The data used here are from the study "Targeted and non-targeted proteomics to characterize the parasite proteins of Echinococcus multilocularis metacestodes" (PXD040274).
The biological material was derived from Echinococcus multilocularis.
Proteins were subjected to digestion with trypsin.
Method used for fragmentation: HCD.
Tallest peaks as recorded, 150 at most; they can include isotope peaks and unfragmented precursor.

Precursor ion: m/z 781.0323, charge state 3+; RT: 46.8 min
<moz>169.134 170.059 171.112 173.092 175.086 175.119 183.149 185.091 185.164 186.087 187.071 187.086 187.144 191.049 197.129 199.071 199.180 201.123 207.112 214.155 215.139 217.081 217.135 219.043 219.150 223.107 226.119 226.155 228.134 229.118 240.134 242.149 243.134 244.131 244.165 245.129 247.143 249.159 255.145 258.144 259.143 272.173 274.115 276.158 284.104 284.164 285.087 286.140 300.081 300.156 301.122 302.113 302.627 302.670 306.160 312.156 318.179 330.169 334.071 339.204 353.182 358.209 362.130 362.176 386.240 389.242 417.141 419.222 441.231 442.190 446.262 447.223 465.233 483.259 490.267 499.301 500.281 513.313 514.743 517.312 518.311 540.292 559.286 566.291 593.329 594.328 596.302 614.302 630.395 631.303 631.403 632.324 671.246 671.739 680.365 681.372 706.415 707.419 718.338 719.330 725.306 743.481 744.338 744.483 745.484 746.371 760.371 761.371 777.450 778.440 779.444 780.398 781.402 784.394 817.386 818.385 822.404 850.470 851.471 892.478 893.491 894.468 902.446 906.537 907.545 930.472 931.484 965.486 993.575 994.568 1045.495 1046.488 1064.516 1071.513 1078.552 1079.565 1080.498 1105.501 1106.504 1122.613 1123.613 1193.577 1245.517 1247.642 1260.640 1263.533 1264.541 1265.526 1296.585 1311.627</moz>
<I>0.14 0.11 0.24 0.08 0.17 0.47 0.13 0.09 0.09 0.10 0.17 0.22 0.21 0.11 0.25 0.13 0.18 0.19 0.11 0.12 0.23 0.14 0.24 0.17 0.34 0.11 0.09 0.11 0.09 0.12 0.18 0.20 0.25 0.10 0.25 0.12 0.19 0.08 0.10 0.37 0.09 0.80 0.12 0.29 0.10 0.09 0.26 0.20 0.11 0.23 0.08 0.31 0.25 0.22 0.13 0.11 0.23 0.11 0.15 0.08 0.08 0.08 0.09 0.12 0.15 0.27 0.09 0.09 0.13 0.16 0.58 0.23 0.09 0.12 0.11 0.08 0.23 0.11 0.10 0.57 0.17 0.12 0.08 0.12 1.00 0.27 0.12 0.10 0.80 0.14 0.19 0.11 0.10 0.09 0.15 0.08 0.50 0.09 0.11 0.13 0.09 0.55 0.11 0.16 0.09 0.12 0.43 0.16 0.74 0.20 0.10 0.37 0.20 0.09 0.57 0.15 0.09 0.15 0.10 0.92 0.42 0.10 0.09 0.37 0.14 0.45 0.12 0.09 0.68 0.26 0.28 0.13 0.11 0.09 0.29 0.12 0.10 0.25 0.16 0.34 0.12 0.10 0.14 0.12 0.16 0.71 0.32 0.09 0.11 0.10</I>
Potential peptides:
1) KGSINMEGLDCDWDAIFGLEK | 99%
Mods: none; Molecular formula: C102H157N25O34S2; Monoisotopic mass: 2340.0766 Da; Intensity explained: 36%; Bond coverage: 16 of 20; Neutral mass: 2340.075 Da
Ion assignments: 276.158 (y2), 389.242 (y3), 446.262 (y4), 593.329 (y5), 706.415 (y6), 777.450 (y7), 892.478 (y8), 1078.552 (y9), 1193.577 (y10), 1296.585 (y11), 719.330 (y19+++), 386.240 (b4), 500.281 (b5), 760.371 (b7), 817.386 (b8), 930.472 (b9), 1045.495 (b10), 1263.533 (b12), 725.306 (b13++), 258.144 (y2-H2O), 255.145 (b3-H2O), 483.259 (b5-NH3), 614.302 (b6-NH3), 514.743 (b10-NH3++), 1245.517 (b12-H2O), 286.140 (internal-GLD), 300.156 (internal-EGL), 318.179 (internal-IFG), 334.071 (internal-DCD), 417.141 (internal-DWD), 447.223 (internal-DAIF), 594.328 (y5 iso1), 707.419 (y6 iso1), 761.371 (b7 iso1), 818.385 (b8 iso1), 1079.565 (y9 iso1), 1264.541 (b12 iso1)